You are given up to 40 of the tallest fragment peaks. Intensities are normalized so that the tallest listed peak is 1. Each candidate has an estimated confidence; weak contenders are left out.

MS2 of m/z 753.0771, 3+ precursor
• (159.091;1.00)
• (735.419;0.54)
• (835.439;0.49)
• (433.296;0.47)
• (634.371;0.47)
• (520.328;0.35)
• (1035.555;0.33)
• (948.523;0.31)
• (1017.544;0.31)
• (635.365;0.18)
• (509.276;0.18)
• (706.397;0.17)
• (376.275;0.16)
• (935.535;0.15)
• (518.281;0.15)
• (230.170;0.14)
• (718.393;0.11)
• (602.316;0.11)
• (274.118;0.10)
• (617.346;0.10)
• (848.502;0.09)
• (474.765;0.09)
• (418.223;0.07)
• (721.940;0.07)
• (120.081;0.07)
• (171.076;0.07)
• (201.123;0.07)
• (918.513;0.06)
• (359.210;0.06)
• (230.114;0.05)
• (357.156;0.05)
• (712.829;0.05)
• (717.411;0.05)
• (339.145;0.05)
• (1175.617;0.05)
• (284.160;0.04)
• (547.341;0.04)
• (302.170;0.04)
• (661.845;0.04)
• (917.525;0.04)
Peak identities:
376.275,y1+
433.296,y2+
520.328,y3+
634.371,y4+
735.419,y5+
848.502,y6+
935.535,y7+
359.210,b1+
635.365,b3+
706.397,b4+
835.439,b5+
948.523,b6+
1035.555,b7+
717.411,y5-H2O+
718.393,y5-NH3+
917.525,y7-H2O+
918.513,y7-NH3+
617.346,b3-H2O+
1017.544,b7-H2O+
201.123,internal-IS
274.118,internal-SW
284.160,internal-TSL-H2O
302.170,internal-TSL
159.091,W immonium
230.170,cleaved tag
Match: [TMT6plex]-EYLAEISWTSLTNSGK[TMT6plex] (confidence 99%)
Modifications: a TMT 6/10/11-plex tag on the N-terminus and a TMT 6/10/11-plex tag on K16 | Elemental formula: C96[13C]8H163N21[15N]2O32 | Precursor mass error: +2.3 ppm | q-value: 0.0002 | From protein: DUF4198 domain-containing protein (DQK91_18590, A0A6P1ZCS2) | Species: Oceanidesulfovibrio marinus

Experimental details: Biological source: Oceanidesulfovibrio marinus. Sample details: run type: fraction series; strain: CS1; material: cells. The protease used was trypsin. Spectra were acquired by HCD fragmentation; the instrument was Q Exactive Plus.